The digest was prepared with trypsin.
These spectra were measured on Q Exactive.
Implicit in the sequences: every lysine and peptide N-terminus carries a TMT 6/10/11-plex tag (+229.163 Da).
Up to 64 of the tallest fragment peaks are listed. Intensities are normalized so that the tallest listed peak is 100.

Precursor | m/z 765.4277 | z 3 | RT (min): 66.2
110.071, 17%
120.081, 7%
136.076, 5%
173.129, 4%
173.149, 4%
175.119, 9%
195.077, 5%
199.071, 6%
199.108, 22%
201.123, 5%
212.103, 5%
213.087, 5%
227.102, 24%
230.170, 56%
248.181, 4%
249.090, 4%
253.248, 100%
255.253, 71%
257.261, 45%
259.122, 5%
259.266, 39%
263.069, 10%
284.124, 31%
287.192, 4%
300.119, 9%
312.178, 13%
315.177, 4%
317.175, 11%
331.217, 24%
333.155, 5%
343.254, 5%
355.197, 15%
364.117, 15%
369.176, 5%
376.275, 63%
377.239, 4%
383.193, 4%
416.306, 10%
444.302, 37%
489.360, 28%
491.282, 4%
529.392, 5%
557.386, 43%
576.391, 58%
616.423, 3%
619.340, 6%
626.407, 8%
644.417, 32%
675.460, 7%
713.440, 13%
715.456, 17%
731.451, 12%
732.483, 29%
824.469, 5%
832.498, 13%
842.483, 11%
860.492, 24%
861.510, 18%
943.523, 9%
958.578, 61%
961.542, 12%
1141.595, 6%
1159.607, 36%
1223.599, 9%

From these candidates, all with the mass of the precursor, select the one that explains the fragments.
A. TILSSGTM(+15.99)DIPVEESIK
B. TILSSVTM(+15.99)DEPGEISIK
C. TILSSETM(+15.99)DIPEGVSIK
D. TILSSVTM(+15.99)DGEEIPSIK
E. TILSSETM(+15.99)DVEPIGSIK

Selected: C, TILSSETM(+15.99)DIPEGVSIK. The b and y ions that match come to 8 for A, 8 for B, 14 for C, 8 for D and 11 for E.

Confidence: 0.99
Peak labels: 173.129 (internal-LS-CO), 199.108 (internal-PE-CO), 201.123 (internal-LS), 227.102 (internal-PE), 230.170 (intact tag), 249.090 (internal-TM(+15.99)), 263.069 (internal-M(+15.99)D), 284.124 (internal-PEG), 331.217 (b1), 364.117 (internal-TM(+15.99)D), 376.275 (y1), 383.193 (internal-PEGV), 416.306 (a2), 444.302 (b2), 489.360 (y2), 529.392 (a3), 557.386 (b3), 576.391 (y3), 616.423 (a4), 626.407 (b4-H2O), 644.417 (b4), 675.460 (y4), 713.440 (b5-H2O), 715.456 (y5-NH3), 731.451 (b5), 732.483 (y5), 832.498 (a6), 842.483 (b6-H2O), 860.492 (b6), 943.523 (b7-H2O), 958.578 (y7), 961.542 (b7), 1159.607 (b9-CH4SO), 1223.599 (b9)